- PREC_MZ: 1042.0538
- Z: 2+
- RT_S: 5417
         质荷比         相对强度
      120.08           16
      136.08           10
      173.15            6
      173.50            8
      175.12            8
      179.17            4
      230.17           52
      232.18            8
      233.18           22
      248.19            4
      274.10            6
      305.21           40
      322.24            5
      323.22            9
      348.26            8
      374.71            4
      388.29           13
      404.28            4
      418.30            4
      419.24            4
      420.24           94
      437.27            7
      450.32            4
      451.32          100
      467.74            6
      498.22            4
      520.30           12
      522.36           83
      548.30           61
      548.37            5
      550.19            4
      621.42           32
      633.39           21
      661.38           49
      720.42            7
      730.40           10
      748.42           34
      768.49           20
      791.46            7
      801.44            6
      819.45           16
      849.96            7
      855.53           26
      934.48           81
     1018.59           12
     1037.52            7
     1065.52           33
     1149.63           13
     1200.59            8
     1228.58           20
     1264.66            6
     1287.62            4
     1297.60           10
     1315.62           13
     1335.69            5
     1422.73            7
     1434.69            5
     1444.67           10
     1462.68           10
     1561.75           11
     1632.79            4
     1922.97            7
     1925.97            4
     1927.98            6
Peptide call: (tmtpro)-DQLSADMYSFVAK(tmtpro) [0.99]
Mods: a TMTpro tag on the N-terminus and a TMTpro tag on K13; Calculated mass: 2082.0953 Da; Share of listed intensity explained: 81%; Bonds covered: 12 of 12; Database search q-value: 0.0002; Organism: Rattus norvegicus; Order not shown by the fragments: none
Peak annotations: [(451.32, "y1 +K(tmtpro)"), (522.36, "y2 +A"), (621.42, "y3 +V"), (768.49, "y4 +F"), (855.53, "y5 +S"), (1018.59, "y6 +Y"), (1149.63, "y7 +M"), (1264.66, "y8 +D"), (1335.69, "y9 +A"), (1422.73, "y10 +S"), (420.24, "b1 +(tmtpro)-D"), (548.30, "b2 +Q"), (661.38, "b3 +L"), (748.42, "b4 +S"), (819.45, "b5 +A"), (934.48, "b6 +D"), (1065.52, "b7 +M"), (1228.58, "b8 +Y"), (1315.62, "b9 +S"), (1462.68, "b10 +F"), (1561.75, "b11 +V"), (1632.79, "b12 +A"), (730.40, "b4-18"), (801.44, "b5-18"), (1297.60, "b9-18"), (1444.67, "b10-18"), (520.30, "a2"), (633.39, "a3"), (720.42, "a4"), (791.46, "a5"), (1037.52, "a7"), (1200.59, "a8"), (1287.62, "a9"), (1434.69, "a10"), (274.10, "internal SAD"), (120.08, "immonium F"), (136.08, "immonium Y"), (305.21, "intact tag")]

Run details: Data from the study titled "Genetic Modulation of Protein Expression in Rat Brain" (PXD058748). The sample material stems from Rattus norvegicus. Sample details: material: whole brain. Protease: trypsin. Recorded with HCD fragmentation (instrument: Orbitrap Fusion).